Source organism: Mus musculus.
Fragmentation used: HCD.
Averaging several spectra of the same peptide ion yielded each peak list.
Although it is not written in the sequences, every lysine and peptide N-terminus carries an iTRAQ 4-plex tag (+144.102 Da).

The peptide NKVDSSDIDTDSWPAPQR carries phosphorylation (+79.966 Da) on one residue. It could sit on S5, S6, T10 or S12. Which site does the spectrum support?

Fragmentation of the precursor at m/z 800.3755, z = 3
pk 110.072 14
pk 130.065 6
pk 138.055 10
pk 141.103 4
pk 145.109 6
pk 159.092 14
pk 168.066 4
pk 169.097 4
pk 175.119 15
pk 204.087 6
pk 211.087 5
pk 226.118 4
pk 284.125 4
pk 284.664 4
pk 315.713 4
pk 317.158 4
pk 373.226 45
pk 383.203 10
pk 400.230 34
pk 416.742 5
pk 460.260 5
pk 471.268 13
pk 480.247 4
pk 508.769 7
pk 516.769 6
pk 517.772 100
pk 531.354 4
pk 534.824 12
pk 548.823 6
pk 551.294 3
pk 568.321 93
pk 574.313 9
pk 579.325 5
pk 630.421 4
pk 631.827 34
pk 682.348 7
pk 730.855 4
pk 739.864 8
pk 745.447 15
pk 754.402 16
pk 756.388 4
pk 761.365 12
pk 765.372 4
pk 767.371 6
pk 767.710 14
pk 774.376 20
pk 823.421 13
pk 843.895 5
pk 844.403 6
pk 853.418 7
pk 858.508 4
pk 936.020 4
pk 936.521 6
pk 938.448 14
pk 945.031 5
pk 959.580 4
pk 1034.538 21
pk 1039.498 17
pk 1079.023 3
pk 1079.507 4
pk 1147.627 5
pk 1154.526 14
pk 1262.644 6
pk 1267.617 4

Compatible with b10^2 at 682.348 and b11^2 at 739.864: S12. Not compatible: T10. b7^2 at 517.772, b9^2 at 631.827 and b7 at 1034.538 can be explained by S12 but not by S6. There is a fit between b7^2 at 517.772, b9^2 at 631.827 and b7 at 1034.538 and S12, and none between b7^2 at 517.772, b9^2 at 631.827 and b7 at 1034.538 and S5. NKVDSSDIDTDS(ph)WPAPQR, modified at S12.

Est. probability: 99%
Annotation:
ion	m/z
int PA-28	141.103
cleaved tag	145.109
imm. W	159.092
int PA	169.097
y1	175.119
int PQ	226.118
y5^2	284.664
b3^2	315.713
b4^2	373.226
y3-17	383.203
y3	400.230
b5^2	416.742
b6^2	460.260
y4	471.268
b7-18^2	508.769
b7^2	517.772
b2	531.354
y5-17	551.294
y5	568.321
b8^2	574.313
b3	630.421
b9^2	631.827
b10^2	682.348
b11-18^2	730.855
b11^2	739.864
b4	745.447
y6	754.402
precursor-98^3	767.710
b12-98^2	774.376
y7-98	823.421
y8-98	938.448
b7	1034.538
y9-98	1039.498
b8	1147.627
y10-98	1154.526
b9	1262.644
y11-98	1267.617